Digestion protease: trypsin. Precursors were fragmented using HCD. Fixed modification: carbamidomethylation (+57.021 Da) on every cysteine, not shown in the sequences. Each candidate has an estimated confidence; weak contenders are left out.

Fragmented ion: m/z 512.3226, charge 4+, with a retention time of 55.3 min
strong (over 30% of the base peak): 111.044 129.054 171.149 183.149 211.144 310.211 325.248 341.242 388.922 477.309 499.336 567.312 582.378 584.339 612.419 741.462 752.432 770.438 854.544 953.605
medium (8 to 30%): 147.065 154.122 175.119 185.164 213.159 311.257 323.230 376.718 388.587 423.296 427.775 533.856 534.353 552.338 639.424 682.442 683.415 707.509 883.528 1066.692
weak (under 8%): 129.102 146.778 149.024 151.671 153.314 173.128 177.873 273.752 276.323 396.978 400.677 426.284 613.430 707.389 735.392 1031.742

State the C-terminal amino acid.
Arginine, symbol R.

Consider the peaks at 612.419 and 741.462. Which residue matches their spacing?
The gap amounts to 129.043; the matching residue is glutamate (E) at residue mass 129.043.

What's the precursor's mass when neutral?
M = (m/z − 1.00728) × 4 = 2045.261 Da.

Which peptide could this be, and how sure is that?
KILDNVSLPLVLELPVKR [99%]

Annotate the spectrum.
y1+ = 175.119 | y4+ = 499.336 | y5+ = 612.419 | y6+ = 741.462 | y7+ = 854.544 | y7++ = 427.775 | y8+ = 953.605 | y8++ = 477.309 | y9+ = 1066.692 | y9++ = 533.856 | y10++ = 582.378 | y10+++ = 388.587 | y11+++ = 426.284 | y12++ = 682.442 | b5+ = 584.339 | b6+ = 683.415 | b7+ = 770.438 | b8+ = 883.528 | b5-NH3+ = 567.312 | b7-H2O+ = 752.432 | b7-H2O++ = 376.718 | LP-CO internal = 183.149 | LV-CO internal = 185.164 | LP internal = 211.144 | LV internal = 213.159 | PLV internal = 310.211 | LPLV internal = 423.296 | PLVLE internal = 552.338 | y10+++ isotope = 388.922